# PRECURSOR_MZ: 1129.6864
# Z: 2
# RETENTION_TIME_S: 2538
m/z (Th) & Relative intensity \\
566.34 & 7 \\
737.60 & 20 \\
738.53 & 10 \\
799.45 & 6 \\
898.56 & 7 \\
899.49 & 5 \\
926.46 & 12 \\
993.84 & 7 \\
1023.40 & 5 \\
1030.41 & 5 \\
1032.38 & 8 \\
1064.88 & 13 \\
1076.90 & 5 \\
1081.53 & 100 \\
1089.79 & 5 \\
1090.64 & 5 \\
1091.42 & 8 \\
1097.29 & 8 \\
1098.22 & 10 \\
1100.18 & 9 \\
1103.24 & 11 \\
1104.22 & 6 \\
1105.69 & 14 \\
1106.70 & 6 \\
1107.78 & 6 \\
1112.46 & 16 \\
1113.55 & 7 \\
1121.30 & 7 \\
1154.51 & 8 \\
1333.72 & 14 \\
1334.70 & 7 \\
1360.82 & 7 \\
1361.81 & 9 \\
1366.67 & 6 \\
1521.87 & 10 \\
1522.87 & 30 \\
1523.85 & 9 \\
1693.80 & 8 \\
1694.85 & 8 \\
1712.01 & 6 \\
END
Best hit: (tmtpro)-K(tmtpro)PVAGALDVSFNK(tmtpro), 0.90
Molecular formula: C85[13C]21H175N19[15N]6O27
Theoretical neutral mass: 2257.3616 Da
Error: -1.5 ppm
Intensity explained: 17%
Backbone bonds with an ion: 4 of 12
From protein: COP9 signalosome complex subunit 8 (COPS8, Q99627)
Location: 166-178
Taxon: Homo sapiens
Measured neutral mass: 2257.358 Da
Residues whose order the peaks leave open: P2-D8, S10-F11, N12-K13
Peak labels:
- 737.60: b1
- 1521.87: y12
- 738.53: b1 isotope
- 1694.85: b11 isotope
- 1693.80: b11
- 898.56: y5
- 1360.82: b8
- 799.45: y4

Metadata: The sample under study is from Homo sapiens. Conditions of this sample: strain: HEK293T; material: cultured cells; extract: AHA-labelled newly synthesized proteins, streptavidin enrichment. Protein cleavage by trypsin. Instrument and fragmentation method: Orbitrap Fusion Lumos, CID. Expect fragment mass errors of up to 0.5 m/z.